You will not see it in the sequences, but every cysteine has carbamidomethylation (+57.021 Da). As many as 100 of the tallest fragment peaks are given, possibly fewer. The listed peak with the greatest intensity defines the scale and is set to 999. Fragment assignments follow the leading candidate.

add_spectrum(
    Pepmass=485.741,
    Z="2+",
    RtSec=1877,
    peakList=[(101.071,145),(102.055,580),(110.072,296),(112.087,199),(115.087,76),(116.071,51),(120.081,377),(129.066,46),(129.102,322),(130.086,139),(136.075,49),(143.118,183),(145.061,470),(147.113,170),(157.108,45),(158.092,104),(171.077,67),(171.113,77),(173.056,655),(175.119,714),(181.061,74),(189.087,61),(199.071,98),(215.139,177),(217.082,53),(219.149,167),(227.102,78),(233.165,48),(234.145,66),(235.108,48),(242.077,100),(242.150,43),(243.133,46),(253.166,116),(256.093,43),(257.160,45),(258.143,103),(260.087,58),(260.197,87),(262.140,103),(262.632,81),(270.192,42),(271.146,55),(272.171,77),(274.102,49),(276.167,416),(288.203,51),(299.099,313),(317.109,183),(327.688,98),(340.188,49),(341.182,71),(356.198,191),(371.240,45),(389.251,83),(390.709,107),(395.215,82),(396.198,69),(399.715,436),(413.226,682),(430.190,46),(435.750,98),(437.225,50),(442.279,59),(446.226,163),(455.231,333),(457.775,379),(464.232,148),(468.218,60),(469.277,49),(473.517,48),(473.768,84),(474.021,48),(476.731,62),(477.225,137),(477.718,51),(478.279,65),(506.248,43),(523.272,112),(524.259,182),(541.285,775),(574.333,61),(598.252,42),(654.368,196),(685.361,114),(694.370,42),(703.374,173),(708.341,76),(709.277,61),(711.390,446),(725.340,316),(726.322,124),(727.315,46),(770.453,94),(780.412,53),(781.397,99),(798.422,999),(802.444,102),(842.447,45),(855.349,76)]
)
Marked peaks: 175.119 = y1, 276.167 = y2, 413.226 = y3, 541.285 = y4, 271.146 = y4^2, 654.368 = y5, 327.688 = y5^2, 711.390 = y6, 356.198 = y6^2, 798.422 = y7, 399.715 = y7^2, 173.056 = b1, 260.087 = b2, 317.109 = b3, 430.190 = b4, 157.108 = y1-H2O, 158.092 = y1-NH3, 395.215 = y3-H2O, 396.198 = y3-NH3, 523.272 = y4-H2O, 524.259 = y4-NH3, 262.140 = y4-H2O^2, 262.632 = y4-NH3^2, 780.412 = y7-H2O, 781.397 = y7-NH3, 390.709 = y7-H2O^2, 242.077 = b2-H2O, 299.099 = b3-H2O, 145.061 = a1, 476.731 = precursor-H2O^2, 477.225 = precursor-NH3^2, 143.118 = int. GL-CO, 171.113 = int. GL, 242.150 = int. LQ, 258.143 = int. SGL, 101.071 = imm Q, 102.055 = imm E, 110.072 = imm H, 112.087 = imm R-NH3
Potential peptides:
1. [Carbamyl]-ESGLQHTR: firm, 99%
Mods: carbamylation on the N-terminus | Matched intensity: 62% | Cleavages seen: 7 of 7 | Source protein: Plakophilin-2 (PKP2, Q99959) | Location: 728-735 | Neutral mass: 969.467 Da | Order not shown by the fragments: none

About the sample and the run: In terms of species, the sample is from Homo sapiens. Sample details: material: cell line; strain: KURAMOCHI. The proteins underwent trypsin digestion. Dissociation method: HCD.